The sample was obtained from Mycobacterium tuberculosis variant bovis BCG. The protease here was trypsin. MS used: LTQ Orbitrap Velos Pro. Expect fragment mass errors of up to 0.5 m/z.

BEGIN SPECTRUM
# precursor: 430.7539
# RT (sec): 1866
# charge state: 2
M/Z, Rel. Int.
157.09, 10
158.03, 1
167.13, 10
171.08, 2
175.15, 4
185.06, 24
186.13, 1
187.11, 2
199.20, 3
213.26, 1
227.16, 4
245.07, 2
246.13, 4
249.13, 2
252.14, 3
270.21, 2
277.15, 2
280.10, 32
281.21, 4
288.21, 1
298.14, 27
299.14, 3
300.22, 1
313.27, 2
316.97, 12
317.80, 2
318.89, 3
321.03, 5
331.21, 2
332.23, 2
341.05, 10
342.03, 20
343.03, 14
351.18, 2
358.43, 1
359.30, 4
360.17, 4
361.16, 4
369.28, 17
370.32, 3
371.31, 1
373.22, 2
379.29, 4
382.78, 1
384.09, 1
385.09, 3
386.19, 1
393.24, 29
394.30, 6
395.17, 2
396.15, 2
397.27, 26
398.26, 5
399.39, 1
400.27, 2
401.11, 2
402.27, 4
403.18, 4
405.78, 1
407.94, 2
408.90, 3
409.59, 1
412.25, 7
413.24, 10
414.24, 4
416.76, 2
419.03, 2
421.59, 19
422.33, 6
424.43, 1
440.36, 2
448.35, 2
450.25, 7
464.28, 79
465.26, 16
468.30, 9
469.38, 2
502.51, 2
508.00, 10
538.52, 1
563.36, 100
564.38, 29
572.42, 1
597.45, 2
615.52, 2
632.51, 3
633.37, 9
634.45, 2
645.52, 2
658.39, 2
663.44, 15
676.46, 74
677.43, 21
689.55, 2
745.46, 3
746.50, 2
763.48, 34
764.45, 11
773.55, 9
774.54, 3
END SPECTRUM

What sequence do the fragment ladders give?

Given a precursor m/z of 430.7539 and a charge of 2+, the neutral mass equals 859.493 Da.

In the y series, reading runs from the C-terminus and begins at water plus a proton (19.018):
y1 175.15: +156.13 = R
y2 246.13: +70.98 = A
y3 393.24: +147.11 = F
y4 464.28: +71.04 = A
y5 563.36: +99.08 = V
y6 676.46: +113.10 = L/I
y7 763.48: +87.02 = S
The whole peptide (MH+) lies 97.02 above the last y ion, matching P

The b ions, taken from the N-terminus, build up from a proton (1.007):
b2 185.06: +184.05 = a gap that may be A + L/I, or P + S (this step gives no order)
b3 298.14: +113.08 = L/I
b4 397.27: +99.13 = V
b5 468.30: +71.03 = A
(MH+ - H2O) less the final b ion: 374.19 = an unread stretch

PSIVAFAR matches; calculated mass 859.492 Da. Caveat: nothing in these steps tells L from I.

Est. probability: 0.99
Fragment ions:
* 157.09 = a2 or y1-H2O
* 167.13 = b2-H2O
* 175.15 = y1
* 185.06 = b2
* 246.13 = y2
* 270.21 = a3
* 280.10 = b3-H2O
* 298.14 = b3
* 369.28 = a4
* 379.29 = b4-H2O
* 393.24 = y3
* 394.30 = y3 13C
* 397.27 = b4
* 398.26 = b4 13C
* 421.59 = p-H2O++
* 450.25 = b5-H2O
* 464.28 = y4
* 465.26 = y4 13C
* 468.30 = b5
* 469.38 = b5 13C
* 563.36 = y5
* 564.38 = y5 13C
* 676.46 = y6
* 677.43 = y6 13C
* 745.46 = y7-H2O
* 763.48 = y7
* 764.45 = y7 13C